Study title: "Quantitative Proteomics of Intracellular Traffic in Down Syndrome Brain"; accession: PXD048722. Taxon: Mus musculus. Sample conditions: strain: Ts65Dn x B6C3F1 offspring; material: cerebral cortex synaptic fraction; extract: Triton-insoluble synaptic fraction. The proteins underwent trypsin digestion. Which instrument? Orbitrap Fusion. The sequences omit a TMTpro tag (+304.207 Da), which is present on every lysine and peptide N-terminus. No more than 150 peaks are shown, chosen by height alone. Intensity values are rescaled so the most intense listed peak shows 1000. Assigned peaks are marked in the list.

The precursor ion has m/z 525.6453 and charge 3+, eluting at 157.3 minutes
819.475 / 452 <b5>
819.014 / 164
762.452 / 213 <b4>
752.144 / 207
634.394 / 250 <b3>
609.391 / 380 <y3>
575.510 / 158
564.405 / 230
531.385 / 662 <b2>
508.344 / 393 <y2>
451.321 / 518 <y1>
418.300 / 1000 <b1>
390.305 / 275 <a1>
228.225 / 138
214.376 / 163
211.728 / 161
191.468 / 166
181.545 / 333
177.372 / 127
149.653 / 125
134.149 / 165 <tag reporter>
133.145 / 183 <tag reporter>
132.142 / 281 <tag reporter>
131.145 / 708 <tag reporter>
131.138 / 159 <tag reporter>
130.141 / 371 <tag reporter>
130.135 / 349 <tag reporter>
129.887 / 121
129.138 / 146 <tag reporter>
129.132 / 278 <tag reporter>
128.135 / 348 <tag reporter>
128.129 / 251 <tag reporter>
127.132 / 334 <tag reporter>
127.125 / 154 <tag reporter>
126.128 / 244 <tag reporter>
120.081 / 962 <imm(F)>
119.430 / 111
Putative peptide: IICQGFTGK (confidence 99%)
Mods: only the fixed ones | Elemental formula: C59[13C]14H121N13[15N]4O18S | Precursor error: -0.4 ppm | Intensity explained: 80% | Cleavages seen: 8 of 8 | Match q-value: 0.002 | Protein match: Succinate--CoA ligase [ADP/GDP-forming] subunit alpha, mitochondrial (Suclg1, Q9WUM5) | Taxon: Mus musculus | Order taken from the database: none